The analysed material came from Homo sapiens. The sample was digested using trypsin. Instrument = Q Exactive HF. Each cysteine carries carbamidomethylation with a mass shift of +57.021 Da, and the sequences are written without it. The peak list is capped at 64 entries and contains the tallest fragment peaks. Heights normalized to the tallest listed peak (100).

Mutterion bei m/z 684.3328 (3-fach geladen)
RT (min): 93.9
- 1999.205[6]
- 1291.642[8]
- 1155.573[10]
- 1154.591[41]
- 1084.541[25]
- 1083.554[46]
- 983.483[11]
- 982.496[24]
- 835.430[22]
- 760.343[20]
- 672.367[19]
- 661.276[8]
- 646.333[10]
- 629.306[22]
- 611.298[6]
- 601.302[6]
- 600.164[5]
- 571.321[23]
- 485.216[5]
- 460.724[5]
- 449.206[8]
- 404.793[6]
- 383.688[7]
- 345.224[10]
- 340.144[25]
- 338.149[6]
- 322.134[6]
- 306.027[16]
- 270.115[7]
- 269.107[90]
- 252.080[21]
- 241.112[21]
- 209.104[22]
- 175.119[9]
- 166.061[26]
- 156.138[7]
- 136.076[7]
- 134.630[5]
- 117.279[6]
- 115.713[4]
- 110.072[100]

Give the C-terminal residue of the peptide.
Arginine, symbol R.

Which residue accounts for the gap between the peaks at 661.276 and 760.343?
That is a gap of 99.067, so it matches valine (V) (residue mass 99.068).

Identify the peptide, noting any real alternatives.
MHATGYVHATFYTPEGLR
Est. probability: 99%
Next best: none close

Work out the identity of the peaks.
175.119: y1 | 345.224: y3 | 571.321: y5 | 672.367: y6 | 835.430: y7 | 982.496: y8 | 1083.554: y9 | 1154.591: y10 | 1291.642: y11 | 269.107: b2 | 340.144: b3 | 661.276: b6 | 760.343: b7 | 449.206: b8²⁺ | 322.134: b3-H2O | 241.112: a2 | 209.104: internal-HA | 110.072: imm. H | 136.076: imm. Y

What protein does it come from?
Diamine oxidase [copper-containing] (AOC1, P19801), residues 479 to 496.

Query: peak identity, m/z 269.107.
What appears at m/z 269.107 is b2, namely the first 2 residues (MH), charge 1+.